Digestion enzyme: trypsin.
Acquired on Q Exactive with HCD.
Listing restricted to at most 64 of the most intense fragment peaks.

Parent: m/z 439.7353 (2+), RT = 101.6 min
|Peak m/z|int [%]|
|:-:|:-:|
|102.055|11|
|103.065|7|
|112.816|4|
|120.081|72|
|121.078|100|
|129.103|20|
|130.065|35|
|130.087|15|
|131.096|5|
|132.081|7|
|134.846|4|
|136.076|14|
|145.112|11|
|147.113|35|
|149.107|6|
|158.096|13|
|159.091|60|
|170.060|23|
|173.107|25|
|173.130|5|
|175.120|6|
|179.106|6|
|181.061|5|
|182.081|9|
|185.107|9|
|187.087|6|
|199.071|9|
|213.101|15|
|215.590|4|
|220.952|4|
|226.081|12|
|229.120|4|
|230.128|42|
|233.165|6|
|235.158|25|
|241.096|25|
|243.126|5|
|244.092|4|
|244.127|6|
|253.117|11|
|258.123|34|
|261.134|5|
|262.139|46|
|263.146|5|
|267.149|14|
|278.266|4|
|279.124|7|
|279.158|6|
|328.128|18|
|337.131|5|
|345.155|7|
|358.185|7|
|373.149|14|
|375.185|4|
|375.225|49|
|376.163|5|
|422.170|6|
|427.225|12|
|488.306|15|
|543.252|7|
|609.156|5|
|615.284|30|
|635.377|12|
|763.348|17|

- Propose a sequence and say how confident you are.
  ENFLLDK
Reliability: 99%

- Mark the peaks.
    147.113 y1 +K
  262.139 y2 +D
  375.225 y3 +L
  488.306 y4 +L
  635.377 y5 +F
  244.092 b2 +EN
  129.103 y1-H2O
  130.087 y1-NH3
  244.127 y2-H2O
  226.081 b2-H2O
  373.149 b3-H2O
  102.055 a1
  120.081 immonium F

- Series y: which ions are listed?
  y1, y2, y3, y4 and y5.

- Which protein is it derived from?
  Uncharacterized protein (LOC112293464, A9U0G9), residues 20 to 26 (other genes whose proteins hold it: 1).

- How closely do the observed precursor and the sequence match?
  Calc. m/z 439.7345, error +1.7 ppm.